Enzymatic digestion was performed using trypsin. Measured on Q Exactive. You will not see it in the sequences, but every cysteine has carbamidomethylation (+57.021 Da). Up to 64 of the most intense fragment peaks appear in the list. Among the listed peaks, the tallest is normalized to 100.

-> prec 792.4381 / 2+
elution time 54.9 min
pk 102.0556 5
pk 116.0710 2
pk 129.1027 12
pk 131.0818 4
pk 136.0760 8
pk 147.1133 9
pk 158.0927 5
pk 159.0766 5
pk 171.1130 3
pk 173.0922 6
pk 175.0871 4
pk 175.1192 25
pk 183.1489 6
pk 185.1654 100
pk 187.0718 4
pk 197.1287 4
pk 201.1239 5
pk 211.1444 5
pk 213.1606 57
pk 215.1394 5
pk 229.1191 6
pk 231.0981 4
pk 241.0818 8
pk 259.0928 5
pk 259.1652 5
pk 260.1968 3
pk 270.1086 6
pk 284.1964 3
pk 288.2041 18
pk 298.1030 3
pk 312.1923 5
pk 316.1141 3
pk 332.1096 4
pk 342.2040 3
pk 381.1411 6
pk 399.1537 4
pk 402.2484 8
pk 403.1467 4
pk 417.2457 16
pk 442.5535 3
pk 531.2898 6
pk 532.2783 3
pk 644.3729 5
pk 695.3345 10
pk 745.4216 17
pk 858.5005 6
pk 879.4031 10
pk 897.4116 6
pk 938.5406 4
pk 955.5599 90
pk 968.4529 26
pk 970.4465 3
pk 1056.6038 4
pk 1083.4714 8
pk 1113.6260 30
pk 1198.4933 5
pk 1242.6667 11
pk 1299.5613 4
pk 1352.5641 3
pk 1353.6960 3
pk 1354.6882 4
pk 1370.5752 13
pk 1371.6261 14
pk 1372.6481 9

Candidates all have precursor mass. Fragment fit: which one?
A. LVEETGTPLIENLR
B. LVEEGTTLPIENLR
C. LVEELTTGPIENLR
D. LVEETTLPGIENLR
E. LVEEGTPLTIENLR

Answer: E

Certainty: confident
Fragment matches: 102.0556 immonium E, 131.0818 int GT-CO, 158.0927 y1-NH3, 159.0766 int GT, 175.1192 y1, 183.1489 int PL-CO, 185.1654 a2, 187.0718 int EG, 197.1287 int LT-H2O, 201.1239 int VE-CO, 211.1444 int PL, 213.1606 b2, 215.1394 int LT, 229.1191 int VE, 231.0981 int EE-CO, 241.0818 int EE-H2O, 259.0928 int EE, 288.2041 y2, 298.1030 int EEG-H2O, 312.1923 int TPL, 316.1141 int EEG, 342.2040 b3, 402.2484 y3, 531.2898 y4, 644.3729 y5, 745.4216 y6, 858.5005 y7, 938.5406 y8-NH3, 955.5599 y8, 1056.6038 y9, 1113.6260 y10, 1242.6667 y11, 1353.6960 y12-H2O, 1354.6882 y12-NH3